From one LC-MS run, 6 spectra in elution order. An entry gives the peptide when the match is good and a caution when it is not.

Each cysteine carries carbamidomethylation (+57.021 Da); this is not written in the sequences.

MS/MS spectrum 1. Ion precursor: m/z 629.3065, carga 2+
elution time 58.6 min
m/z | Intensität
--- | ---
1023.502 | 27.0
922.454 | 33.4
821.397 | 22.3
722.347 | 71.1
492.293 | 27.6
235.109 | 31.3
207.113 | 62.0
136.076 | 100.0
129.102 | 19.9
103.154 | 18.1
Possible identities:
1. YATTVN(+0.98)DGIFR - highly likely
Matched intensity: 85%
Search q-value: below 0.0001
Neutral mass: 1256.598 Da
Order taken from the database: Y1-A2, T4-V5, N6-D7, G8-R11
Peak annotations: 136.076 Y immonium, 207.113 a2, 235.109 b2, 492.293 y4, 722.347 y6, 922.454 y8, 1023.502 y9

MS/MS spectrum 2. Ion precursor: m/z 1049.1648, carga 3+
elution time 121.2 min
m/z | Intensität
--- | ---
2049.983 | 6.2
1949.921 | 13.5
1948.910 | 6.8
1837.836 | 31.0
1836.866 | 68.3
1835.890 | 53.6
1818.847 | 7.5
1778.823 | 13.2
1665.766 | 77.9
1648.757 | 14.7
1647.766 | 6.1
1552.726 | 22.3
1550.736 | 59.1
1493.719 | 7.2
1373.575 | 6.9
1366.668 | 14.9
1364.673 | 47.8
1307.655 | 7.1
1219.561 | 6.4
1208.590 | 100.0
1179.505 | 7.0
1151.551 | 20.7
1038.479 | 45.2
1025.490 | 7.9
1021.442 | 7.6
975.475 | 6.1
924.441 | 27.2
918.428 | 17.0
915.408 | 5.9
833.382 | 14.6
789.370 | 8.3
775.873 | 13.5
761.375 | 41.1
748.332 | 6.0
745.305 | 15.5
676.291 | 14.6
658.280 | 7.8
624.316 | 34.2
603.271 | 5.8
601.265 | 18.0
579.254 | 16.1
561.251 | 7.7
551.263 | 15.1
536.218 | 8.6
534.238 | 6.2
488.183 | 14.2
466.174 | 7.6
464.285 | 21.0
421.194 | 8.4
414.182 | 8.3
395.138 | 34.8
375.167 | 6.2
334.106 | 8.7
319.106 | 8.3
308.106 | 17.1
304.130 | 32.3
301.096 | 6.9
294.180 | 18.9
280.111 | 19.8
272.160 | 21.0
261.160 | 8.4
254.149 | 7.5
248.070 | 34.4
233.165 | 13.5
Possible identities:
1. LASCFIDSMATLGIN(+0.98)GEGVGLNYHCGLFK - almost certain
Matched intensity: 75%
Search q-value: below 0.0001
Neutral mass: 3144.473 Da
Order taken from the database: L1-S3, C4-F5, I6-A10, T11-L12, G13-I14, G26-L27, F28-K29
Peak annotations: 233.165 internal FI-CO, 248.070 internal SC, 254.149 b3-H2O, 261.160 internal FI, 272.160 b3, 280.111 internal CF-CO, 294.180 y2, 301.096 internal ASC-H2O, 304.130 internal MAT, 308.106 internal CF, 319.106 internal ASC, 334.106 internal DSM, 395.138 internal SCF, 414.182 b4-H2O, 464.285 y4, 466.174 internal ASCF, 536.218 internal CFID, 551.263 a5, 561.251 b5-H2O, 579.254 b5, 624.316 y5, 761.375 y6, 775.873 y14++, 833.382 y15++, 918.428 y17++, 924.441 y7, 1021.442 y8-NH3, 1038.479 y8, 1151.551 y9, 1179.505 b11-H2O, 1208.590 y10, 1307.655 y11, 1364.673 y12, 1493.719 y13, 1550.736 y14, 1647.766 y15-H2O, 1648.757 y15-NH3, 1665.766 y15, 1818.847 y17-NH3, 1835.890 y17, 2049.983 y19

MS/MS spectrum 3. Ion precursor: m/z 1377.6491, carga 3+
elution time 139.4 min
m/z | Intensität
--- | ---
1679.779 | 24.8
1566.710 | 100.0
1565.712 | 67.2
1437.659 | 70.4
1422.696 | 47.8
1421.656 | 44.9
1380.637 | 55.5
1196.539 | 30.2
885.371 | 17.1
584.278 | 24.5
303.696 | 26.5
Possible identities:
1. WIECGVEPSHLIPIEDNFWEIGAGPSGPDTEIFFDR picked at isotope +1 - about even
Neutral mass: 4129.925 Da (M+1 peak)
Peak annotations: 584.278 y4, 1196.539 y10, 1380.637 y12, 1421.656 b12, 1437.659 y13, 1565.712 y15, 1566.710 y15 13C

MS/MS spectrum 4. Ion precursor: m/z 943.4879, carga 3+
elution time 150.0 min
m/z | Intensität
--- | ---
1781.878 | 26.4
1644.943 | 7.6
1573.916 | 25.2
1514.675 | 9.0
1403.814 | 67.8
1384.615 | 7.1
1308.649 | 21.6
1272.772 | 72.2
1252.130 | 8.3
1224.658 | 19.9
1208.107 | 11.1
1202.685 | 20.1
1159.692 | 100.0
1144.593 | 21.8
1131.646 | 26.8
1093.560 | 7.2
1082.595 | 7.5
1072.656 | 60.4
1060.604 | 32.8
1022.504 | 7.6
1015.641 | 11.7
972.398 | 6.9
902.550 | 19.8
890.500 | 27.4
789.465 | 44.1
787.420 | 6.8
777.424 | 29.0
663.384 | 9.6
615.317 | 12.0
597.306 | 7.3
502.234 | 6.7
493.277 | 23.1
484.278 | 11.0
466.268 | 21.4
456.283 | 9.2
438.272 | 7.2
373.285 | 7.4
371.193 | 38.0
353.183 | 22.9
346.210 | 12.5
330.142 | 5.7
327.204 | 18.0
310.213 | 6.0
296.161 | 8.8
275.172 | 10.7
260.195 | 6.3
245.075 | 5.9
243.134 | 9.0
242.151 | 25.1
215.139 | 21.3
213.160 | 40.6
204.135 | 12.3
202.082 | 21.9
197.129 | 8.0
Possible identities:
1. VINSGATAAYVAEDELAAGLLNGLFAAGK and a sodium ion in place of a proton (+21.982 Da), position not fixed by the fragments - highly likely
Neutral mass: 2827.442 Da
Peak annotations: 204.135 y2, 213.160 b2, 242.151 internal AGL, 275.172 y3, 327.204 b3, 330.142 internal NSGA, 346.210 y4, 493.277 y5, 663.384 y7, 777.424 y8, 890.500 y9, 1022.504 y20++, 1060.604 y11, 1093.560 y22++, 1131.646 y12, 1202.685 y13, 1208.107 y25++, 1308.649 y27++, 1384.615 b14, 1781.878 y18

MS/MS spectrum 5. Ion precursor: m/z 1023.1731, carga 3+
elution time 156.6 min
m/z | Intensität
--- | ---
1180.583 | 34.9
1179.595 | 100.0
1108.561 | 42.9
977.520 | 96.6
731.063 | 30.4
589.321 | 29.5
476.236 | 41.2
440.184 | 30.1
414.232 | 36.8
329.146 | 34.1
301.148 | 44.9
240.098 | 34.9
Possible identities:
1. TAQLVQNLEAAYAEQQEAMFQLLDDVK picked at isotope +1 - more likely than not
2. TAQLVQN(+0.98)LEAAYAEQQEAMFQLLDDVK - less likely
Neutral mass: 3066.497 Da (M+1 peak)
Peak annotations (best match): 301.148 b3, 414.232 b4, 476.236 y4, 589.321 y5, 977.520 y8, 1108.561 y9, 1179.595 y10

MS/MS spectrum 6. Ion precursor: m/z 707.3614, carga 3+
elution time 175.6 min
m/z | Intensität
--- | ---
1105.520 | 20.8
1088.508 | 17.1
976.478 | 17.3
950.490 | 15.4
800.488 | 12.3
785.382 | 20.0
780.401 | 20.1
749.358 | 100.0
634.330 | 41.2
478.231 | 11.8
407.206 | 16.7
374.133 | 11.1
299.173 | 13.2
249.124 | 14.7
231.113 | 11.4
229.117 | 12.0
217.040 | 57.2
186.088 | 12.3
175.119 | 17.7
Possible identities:
1. EFDLLNALVENIN(+0.98)QVMTR - highly likely
Matched intensity: 71%
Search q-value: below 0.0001
Neutral mass: 2119.062 Da
Order taken from the database: E1-V9, N11-I12, Q14-V15, M16-T17
Peak annotations: 175.119 y1, 186.088 internal NA, 229.117 internal DL, 231.113 internal VM, 249.124 a2, 374.133 b3-H2O, 407.206 y3, 634.330 y5, 749.358 y6, 785.382 b7-H2O, 976.478 y8, 1088.508 y9-NH3, 1105.520 y9

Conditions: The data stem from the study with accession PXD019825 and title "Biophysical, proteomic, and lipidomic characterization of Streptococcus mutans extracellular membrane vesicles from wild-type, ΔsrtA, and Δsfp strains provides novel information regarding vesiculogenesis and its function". This one is from Streptococcus mutans serotype C. Experimental condition: material: cytoplasmic membrane; medium: Terleckyj defined medium; genotype: sfp deletion. Enzymatic digestion was performed using trypsin. The instrument used was Q Exactive HF.